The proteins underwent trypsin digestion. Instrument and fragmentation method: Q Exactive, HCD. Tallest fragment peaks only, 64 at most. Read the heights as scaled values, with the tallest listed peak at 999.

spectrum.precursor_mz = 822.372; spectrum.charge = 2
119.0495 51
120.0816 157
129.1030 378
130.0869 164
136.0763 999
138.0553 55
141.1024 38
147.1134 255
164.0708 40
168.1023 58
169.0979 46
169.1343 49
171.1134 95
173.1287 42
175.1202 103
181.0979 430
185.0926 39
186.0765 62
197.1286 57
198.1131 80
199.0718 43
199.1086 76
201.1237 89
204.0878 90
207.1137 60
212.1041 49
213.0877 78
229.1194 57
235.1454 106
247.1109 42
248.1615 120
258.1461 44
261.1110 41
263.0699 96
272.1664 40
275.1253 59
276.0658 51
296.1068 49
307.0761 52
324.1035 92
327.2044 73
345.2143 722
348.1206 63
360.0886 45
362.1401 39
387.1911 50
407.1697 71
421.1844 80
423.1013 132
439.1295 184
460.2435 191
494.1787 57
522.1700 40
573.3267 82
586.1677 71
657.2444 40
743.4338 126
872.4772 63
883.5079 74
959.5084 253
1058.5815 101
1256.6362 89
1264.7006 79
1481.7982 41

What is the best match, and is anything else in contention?
- YC(cam)DM(ox)VSEGIIDPTK (confidence 0.99)

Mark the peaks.
129.1030 [y1-18], 130.0869 [y1-17], 136.0763 [immonium Y], 147.1134 [y1], 171.1134 [GI internal], 181.0979 [PT-18 internal], 185.0926 [DP-28 internal], 199.1086 [PT internal], 201.1237 [ID-28 internal], 213.0877 [DP internal], 229.1194 [ID internal], 247.1109 [M(ox)V internal], 248.1615 [y2], 263.0699 [DM(ox) internal], 276.0658 [C(cam)D internal], 296.1068 [a2], 324.1035 [b2], 327.2044 [y3-18], 345.2143 [y3], 362.1401 [DM(ox)V internal], 387.1911 [SEGI internal], 423.1013 [C(cam)DM(ox) internal], 439.1295 [b3], 460.2435 [y4], 522.1700 [b4-64], 573.3267 [y5], 586.1677 [b4], 743.4338 [y7], 872.4772 [y8], 959.5084 [y9], 1058.5815 [y10], 1256.6362 [y12-64]

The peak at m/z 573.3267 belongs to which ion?
The peak at m/z 573.3267 is y5: the last 5 residues (IDPTK), charge 1+.